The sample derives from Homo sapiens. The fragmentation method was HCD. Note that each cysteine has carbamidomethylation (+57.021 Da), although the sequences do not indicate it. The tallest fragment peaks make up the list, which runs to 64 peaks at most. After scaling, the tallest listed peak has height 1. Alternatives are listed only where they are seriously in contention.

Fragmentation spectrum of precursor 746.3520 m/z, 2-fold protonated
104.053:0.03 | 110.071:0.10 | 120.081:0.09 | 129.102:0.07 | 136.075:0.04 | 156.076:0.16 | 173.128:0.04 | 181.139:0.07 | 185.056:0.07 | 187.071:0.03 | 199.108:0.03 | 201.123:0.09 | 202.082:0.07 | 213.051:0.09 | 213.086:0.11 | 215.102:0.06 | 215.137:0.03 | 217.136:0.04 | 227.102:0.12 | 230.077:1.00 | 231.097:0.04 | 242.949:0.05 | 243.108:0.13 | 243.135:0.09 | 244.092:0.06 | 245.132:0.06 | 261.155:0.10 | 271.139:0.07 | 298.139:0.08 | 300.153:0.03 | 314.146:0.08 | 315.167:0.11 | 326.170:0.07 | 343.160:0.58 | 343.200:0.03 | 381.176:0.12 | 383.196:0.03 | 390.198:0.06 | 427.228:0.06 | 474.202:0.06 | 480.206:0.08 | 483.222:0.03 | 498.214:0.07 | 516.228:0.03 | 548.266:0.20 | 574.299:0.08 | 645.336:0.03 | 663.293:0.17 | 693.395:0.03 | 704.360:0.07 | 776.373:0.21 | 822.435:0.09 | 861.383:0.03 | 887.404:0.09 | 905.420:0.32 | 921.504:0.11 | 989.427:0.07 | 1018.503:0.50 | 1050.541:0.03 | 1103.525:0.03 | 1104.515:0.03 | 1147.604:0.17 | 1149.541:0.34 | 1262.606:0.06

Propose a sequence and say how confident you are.
DNLMLELDGTENK (confidence 99%)

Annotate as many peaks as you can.
261.155	y2
390.198	y3
548.266	y5
663.293	y6
776.373	y7
905.420	y8
1018.503	y9
1149.541	y10
230.077	b2
343.160	b3
474.202	b4
129.102	y1-H2O
887.404	y8-H2O
213.051	b2-NH3
202.082	a2
315.167	a3
213.086	TE-H2O internal
215.137	LE-CO internal
217.136	LM-CO internal
231.097	TE internal
243.135	LE internal
244.092	EN internal
245.132	LM internal
104.053	M immonium

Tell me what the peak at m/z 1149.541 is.
The peak at m/z 1149.541 is assigned to y10, which represents the last 10 residues (MLELDGTENK), charge 1+.

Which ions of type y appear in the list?
y2, y3, y5, y6, y7, y8, y9 and y10.

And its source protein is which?
Gamma-enolase (ENO2, P09104), residues 91 to 103.

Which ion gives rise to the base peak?
m/z 230.077 is labelled b2, which refers to the first 2 residues (DN), charge 1+.